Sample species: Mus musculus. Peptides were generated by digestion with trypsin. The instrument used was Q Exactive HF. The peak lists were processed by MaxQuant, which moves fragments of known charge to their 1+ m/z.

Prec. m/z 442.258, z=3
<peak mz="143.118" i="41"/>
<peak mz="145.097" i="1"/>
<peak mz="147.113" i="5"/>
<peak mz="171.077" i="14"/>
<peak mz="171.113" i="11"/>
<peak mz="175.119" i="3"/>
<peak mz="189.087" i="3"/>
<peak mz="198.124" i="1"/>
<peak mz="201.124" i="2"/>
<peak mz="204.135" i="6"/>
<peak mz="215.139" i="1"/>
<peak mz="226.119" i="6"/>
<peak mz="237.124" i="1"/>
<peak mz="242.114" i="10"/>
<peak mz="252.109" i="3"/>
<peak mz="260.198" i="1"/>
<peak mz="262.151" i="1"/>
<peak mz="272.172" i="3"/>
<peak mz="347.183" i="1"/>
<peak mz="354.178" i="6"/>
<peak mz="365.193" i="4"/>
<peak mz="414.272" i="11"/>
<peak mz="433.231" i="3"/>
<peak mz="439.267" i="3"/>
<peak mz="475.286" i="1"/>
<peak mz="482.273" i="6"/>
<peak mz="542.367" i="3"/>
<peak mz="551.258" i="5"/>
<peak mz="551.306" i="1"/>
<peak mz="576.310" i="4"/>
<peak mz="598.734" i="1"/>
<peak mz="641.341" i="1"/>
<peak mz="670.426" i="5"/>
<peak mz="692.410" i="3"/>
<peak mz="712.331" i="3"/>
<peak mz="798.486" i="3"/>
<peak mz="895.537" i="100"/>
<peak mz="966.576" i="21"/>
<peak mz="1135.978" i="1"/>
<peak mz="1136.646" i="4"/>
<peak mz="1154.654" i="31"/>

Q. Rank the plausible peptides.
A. {"AVSTAPQQKPIGK": "99%"}

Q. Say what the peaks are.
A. y8 = 895.537, a2 = 143.118, y11 = 1154.654, y9 = 966.576, int(ST-H2O) = 171.077, y4 = 414.272, b2 = 171.113, y2 = 204.135, int(PQQK) = 482.273, int(PQQ) = 354.178, int(PQ) = 226.119, y1 = 147.113, y6 = 670.426, y11-H2O = 1136.646, int(ST) = 189.087, y5 = 542.367, y7 = 798.486, int(PQQKPI) = 692.410, int(PQ-CO) = 198.124

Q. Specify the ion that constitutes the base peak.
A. The signal at m/z 895.537 corresponds to y8, namely the last 8 residues (PQQKPIGK), charge 1+.